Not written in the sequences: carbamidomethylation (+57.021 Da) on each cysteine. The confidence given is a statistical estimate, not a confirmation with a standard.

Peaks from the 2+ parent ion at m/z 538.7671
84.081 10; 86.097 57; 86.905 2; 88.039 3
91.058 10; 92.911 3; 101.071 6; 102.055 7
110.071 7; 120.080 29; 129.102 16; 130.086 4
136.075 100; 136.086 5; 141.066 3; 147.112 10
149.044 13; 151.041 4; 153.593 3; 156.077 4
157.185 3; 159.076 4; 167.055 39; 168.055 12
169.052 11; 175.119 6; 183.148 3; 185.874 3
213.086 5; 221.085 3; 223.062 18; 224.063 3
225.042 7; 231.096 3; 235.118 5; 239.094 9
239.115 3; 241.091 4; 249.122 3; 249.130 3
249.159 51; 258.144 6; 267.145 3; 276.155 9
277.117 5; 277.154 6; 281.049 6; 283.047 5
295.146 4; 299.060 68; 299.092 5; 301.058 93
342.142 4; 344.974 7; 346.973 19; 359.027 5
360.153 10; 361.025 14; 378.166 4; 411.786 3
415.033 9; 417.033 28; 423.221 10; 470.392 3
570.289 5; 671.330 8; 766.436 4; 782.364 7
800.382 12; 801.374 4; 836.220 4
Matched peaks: 147.112 y1, 276.155 y2, 423.221 y3, 570.289 y4, 671.330 y5, 800.382 y6, 277.154 b2, 801.374 b6, 129.102 y1-H2O, 130.086 y1-NH3, 258.144 y2-H2O, 782.364 y6-H2O, 249.159 a2, 360.153 int ETF-H2O, 378.166 int ETF, 84.081 K-NH3 immonium, 86.097 L/I immonium, 102.055 E immonium, 120.080 F immonium, 136.075 Y immonium
Sequences that fit:
  YIETFFEK, 99%
Molecular formula: C53H73N9O15
Monoisotopic mass: 1075.5226 Da
Bonds covered: 6 of 7
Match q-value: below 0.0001
Protein: DNA polymerase I (polA, A0A0K2GIU7)
Taxon: Nitrospira moscoviensis
Precursor neutral mass: 1075.520 Da
Order not shown by the fragments: Y1-I2

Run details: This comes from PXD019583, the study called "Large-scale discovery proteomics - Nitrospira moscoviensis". Organism: Nitrospira moscoviensis. Sample details: run type: fraction series; strain: M-1; genome: NZ_CP011801.1; material: cells; medium: NOB mineral salts medium with nitrite; setting: membrane bioreactor, steady state; extract: soluble protein fraction, high pH reversed-phase fractionated; fraction: high pH fraction 8. Protein cleavage by trypsin. Spectra were acquired on Q Exactive.